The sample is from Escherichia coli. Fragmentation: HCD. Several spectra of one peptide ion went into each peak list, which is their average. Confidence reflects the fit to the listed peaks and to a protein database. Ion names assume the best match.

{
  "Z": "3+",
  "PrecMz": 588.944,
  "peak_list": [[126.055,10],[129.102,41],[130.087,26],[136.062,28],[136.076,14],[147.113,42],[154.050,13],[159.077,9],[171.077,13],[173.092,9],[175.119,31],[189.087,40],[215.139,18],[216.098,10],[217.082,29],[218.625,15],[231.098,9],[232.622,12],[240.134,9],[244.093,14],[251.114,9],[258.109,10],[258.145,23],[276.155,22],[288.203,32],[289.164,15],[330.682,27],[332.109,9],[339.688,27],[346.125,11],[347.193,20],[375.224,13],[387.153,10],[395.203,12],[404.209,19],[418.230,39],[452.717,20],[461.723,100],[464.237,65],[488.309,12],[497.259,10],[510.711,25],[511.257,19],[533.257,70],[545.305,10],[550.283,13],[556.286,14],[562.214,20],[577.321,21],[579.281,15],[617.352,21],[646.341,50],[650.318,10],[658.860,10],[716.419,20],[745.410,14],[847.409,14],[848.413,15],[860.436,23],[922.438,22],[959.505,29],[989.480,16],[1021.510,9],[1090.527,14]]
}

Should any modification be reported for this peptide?
Yes, it bears phosphorylation on H4 and deamidation on N11.

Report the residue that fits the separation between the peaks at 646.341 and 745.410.
Observed difference: 99.069. Matching residue: valine (V). Residue mass: 99.068.

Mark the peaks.
y1-18 129.102, y1-17 130.087, y1 147.113, int. N[Deamidated]AA 258.109, y2-18 258.145, y2 276.155, int. TED 346.125, y3 347.193, int. N[Deamidated]AAE 387.153, y4 418.230, b8(2+) 510.711, y5 533.257, precursor-98(3+) 556.286, b4 562.214, y6 646.341, y7 745.410, y8 860.436, y9 989.480, y10 1090.527

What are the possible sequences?
1. SRTH[Phospho]LTEDVIN[Deamidated]AAEK (99%)

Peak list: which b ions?
b4 and b8.

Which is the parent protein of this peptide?
D-3-phosphoglycerate dehydrogenase (serA, P0A9T0), residues 61 to 75.

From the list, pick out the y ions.
y1, y2, y3, y4, y5, y6, y7, y8, y9 and y10.

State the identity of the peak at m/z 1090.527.
mz=1090.527; ion=y10; description=the last 10 residues (TEDVINAAEK), charge 1+